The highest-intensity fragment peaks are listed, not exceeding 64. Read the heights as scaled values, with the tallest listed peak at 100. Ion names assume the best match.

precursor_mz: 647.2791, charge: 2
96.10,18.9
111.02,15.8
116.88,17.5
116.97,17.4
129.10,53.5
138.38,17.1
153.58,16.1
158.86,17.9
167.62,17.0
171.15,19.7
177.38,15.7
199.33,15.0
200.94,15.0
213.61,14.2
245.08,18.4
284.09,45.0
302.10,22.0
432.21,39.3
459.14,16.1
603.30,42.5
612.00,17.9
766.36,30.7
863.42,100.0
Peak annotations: 603.30 is y5, 766.36 is y6, 863.42 is y7, 432.21 is y7 2+, 302.10 is b3, 284.09 is b3-H2O, 245.08 is int. DE
Call: EGDEPYGFHSR, probability 90%
Modifications: none
Monoisotopic mass: 1292.5422 Da
Matched intensity: 49%
Backbone bonds with an ion: 4 of 10
From protein: Probable endonuclease LCL3 (ASPBRDRAFT_124683, A0A1L9ULF2)
Protein's organism: Aspergillus brasiliensis
Precursor neutral mass: 1292.544 Da
Stretches of unproven order: E1-D3, G7-R11

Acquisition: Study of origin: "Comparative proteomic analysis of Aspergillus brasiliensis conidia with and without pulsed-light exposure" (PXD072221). Sample from Aspergillus brasiliensis CBS 101740. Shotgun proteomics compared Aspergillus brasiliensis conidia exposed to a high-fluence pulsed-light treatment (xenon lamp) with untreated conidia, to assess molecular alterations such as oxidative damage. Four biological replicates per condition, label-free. Conditions of this sample: strain: CBS 101740; material: conidia; treatment: pulsed light; dose: 1.24 J/cm2. Enzymatic digestion was performed using trypsin. Spectra were acquired on Q Exactive HF.